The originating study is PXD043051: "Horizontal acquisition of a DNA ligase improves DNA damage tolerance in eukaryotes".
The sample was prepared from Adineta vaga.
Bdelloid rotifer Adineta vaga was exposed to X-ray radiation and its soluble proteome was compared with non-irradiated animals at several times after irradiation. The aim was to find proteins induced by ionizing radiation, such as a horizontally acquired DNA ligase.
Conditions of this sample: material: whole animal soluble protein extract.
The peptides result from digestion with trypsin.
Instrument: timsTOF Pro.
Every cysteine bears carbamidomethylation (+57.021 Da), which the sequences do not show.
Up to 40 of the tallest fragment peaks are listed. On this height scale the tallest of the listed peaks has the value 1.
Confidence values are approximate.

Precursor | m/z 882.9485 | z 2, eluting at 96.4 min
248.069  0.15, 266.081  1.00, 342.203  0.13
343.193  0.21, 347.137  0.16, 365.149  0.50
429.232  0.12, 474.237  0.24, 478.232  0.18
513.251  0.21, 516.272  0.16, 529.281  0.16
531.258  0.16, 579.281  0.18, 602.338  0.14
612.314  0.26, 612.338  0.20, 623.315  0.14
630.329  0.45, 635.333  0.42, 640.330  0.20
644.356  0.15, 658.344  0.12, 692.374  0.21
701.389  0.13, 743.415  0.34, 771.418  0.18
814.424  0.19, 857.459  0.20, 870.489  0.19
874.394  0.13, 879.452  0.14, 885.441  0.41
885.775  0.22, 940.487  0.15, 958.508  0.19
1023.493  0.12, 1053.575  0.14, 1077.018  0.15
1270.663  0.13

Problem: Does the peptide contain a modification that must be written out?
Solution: No, none.

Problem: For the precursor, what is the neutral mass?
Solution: Multiplying (m/z − 1.00728) by 2 gives a neutral mass of 1763.882 Da.

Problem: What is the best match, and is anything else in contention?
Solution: TVAAMGVLNTLDTIVSC
Match probability: 99%

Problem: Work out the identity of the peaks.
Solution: [(248.069, "y2-H2O"), (266.081, "y2"), (343.193, "b4"), (347.137, "y3-H2O"), (365.149, "y3"), (429.232, "int DTIV"), (474.237, "b5"), (478.232, "y4"), (513.251, "b6-H2O"), (531.258, "b6"), (579.281, "y5"), (612.314, "b7-H2O"), (630.329, "b7"), (743.415, "b8"), (857.459, "b9"), (940.487, "b10-H2O"), (958.508, "b10"), (1053.575, "b11-H2O")]

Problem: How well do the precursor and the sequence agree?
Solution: +1.5 ppm, based on a calculated m/z of 882.9472.